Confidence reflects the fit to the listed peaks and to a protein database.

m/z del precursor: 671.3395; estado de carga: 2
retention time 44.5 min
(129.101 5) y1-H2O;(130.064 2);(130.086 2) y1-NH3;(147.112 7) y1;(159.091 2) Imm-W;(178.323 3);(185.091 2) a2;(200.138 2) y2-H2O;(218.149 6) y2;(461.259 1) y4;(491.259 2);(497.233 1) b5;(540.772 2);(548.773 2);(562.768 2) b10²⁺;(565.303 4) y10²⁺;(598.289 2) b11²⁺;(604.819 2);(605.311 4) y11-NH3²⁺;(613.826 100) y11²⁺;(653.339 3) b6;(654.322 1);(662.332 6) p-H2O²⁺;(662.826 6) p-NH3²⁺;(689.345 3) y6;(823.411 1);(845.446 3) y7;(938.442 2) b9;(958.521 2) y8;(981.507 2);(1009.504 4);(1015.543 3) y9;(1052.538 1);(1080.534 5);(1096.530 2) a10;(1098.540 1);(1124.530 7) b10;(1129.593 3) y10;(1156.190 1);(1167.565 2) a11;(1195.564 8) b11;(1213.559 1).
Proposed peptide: DPNGIRPMGWAK
Probability: 0.99
Alternative assignments: -
Modified residues: none
Chemical formula: C59H92N18O16S
Theoretical neutral mass: 1340.6659 Da
Neutral mass: 1340.664 Da

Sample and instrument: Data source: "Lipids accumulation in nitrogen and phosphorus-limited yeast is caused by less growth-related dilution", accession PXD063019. Species in the dataset: Yarrowia lipolytica and Rhodotorula toruloides. Sample details: strain: IFO0880; material: cells; method: label-free data-dependent acquisition, Orbitrap Fusion Lumos. enzyme=trypsin. MS2 fragmentation method: HCD.